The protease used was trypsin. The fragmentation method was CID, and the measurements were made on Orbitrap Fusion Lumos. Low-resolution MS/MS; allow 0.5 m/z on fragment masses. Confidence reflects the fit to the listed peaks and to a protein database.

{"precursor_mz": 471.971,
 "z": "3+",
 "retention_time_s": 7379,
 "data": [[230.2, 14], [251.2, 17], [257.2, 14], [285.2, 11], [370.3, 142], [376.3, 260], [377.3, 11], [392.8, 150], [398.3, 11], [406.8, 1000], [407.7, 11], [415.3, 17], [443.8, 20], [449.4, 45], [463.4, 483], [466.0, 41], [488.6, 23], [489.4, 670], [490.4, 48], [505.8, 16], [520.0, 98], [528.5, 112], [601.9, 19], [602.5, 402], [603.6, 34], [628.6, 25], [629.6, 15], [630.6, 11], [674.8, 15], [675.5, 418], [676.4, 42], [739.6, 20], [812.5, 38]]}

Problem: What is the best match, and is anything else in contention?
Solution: (tmt)-NAIFHLLK(tmt) 0.99

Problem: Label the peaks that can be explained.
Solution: 370.3 y4^2 | 376.3 y1 | 377.3 y1 13C | 406.8 b5^2 | 443.8 y5^2 | 463.4 b6^2 | 489.4 y2 | 490.4 y2 13C | 520.0 b7^2 | 528.5 b3 | 602.5 y3 | 603.6 y3 13C | 675.5 b4 | 676.4 b4 13C | 739.6 y4 | 812.5 b5

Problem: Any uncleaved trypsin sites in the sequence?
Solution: None.

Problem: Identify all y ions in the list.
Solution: y1, y2, y3, y4 and y5.

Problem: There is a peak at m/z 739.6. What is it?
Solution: The m/z 739.6 peak is y4, meaning the last 4 residues (HLLK), charge 1+.